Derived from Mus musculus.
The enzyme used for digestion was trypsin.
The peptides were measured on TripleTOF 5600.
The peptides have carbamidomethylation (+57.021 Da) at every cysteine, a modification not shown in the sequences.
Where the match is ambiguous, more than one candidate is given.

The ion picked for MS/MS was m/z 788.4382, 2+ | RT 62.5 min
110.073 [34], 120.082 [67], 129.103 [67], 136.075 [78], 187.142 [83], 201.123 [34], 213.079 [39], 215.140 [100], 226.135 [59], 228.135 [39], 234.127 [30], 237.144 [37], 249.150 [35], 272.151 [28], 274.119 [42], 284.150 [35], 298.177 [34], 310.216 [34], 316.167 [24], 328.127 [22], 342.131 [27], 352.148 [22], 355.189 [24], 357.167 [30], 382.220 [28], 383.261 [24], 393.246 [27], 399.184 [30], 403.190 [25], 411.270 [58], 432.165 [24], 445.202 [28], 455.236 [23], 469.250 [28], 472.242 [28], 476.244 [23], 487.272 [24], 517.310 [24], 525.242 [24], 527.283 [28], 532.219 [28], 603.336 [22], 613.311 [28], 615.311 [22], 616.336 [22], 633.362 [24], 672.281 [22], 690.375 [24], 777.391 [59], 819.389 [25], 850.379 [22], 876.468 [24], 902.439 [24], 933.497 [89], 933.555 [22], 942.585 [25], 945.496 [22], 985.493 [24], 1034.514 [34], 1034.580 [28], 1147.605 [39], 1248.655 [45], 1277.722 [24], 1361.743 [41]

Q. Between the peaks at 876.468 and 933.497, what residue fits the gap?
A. The step is 57.029; glycine (G) has residue mass 57.021 and matches it.

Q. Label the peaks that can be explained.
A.
129.103  y1-H2O
187.142  a2
215.140  b2
310.216  b3-H2O
472.242  y4-H2O
603.336  y5
616.336  y12-NH3++
690.375  y6
777.391  y7
876.468  y8
933.497  y9
1147.605  y11
1248.655  y12
1361.743  y13

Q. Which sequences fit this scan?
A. TILTLTGVSSLEDVK 90%

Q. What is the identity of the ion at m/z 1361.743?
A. m/z 1361.743 is due to y13, that is, the last 13 residues (LTLTGVSSLEDVK), charge 1+.

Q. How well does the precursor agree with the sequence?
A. Taking 788.4456 as the calculated m/z, the error equals -9.4 ppm.